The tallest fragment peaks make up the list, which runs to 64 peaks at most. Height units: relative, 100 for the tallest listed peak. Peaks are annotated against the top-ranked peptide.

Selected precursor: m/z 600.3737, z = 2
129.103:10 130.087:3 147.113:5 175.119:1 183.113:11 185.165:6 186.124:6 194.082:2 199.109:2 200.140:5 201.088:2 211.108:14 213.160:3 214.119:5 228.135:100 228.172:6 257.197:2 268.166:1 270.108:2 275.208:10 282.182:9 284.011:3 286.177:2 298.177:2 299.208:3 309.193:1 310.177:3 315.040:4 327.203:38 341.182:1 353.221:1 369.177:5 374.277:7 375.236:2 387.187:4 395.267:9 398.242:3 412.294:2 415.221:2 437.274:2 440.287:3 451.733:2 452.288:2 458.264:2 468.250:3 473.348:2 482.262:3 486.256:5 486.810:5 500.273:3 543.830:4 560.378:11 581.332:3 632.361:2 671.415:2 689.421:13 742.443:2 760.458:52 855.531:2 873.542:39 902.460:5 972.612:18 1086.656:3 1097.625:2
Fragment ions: {"147.11": "y(1) +K", "275.21": "y(2) +K", "374.28": "y(3) +V", "473.35": "y(4) +V", "560.38": "y(5) +S", "689.42": "y(6) +E", "760.46": "y(7) +A", "873.54": "y(8) +I", "437.27": "y(8)²⁺", "972.61": "y(9) +V", "486.81": "y(9)²⁺", "1086.66": "y(10) +N", "543.83": "y(10)²⁺", "228.14": "b(2) +LN", "327.20": "b(3) +V", "440.29": "b(4) +I", "129.10": "y(1)-H2O", "130.09": "y(1)-NH3", "257.20": "y(2)-H2O", "671.42": "y(6)-H2O", "742.44": "y(7)-H2O", "855.53": "y(8)-H2O", "211.11": "b(2)-NH3", "309.19": "b(3)-H2O", "310.18": "b(3)-NH3", "200.14": "a(2)", "299.21": "a(3)", "412.29": "a(4)", "185.17": "int(VI-CO)", "186.12": "int(NV-CO)", "201.09": "int(AE)", "213.16": "int(VI)", "214.12": "int(NV)", "228.17": "int(VK)", "268.17": "int(SVV-H2O)", "286.18": "int(SVV)", "387.19": "int(AESV)", "398.24": "int(NVIA)", "415.22": "int(ESVV)"}
Match: LNVIAESVVKK
Confidence: near certain, 99%
Competing matches: none close
Modifications: none; Chemical formula: C54H98N14O16; Intensity explained: 82%; Bond coverage: 10 of 10; From protein: Polyphosphoinositide phosphatase (FIG4, Q92562); Observed mass: 1198.733 Da; Residues whose order the peaks leave open: none

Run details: The origin of the sample is Homo sapiens. Digestion of the proteins employed trypsin. Note that fragmentation was by HCD.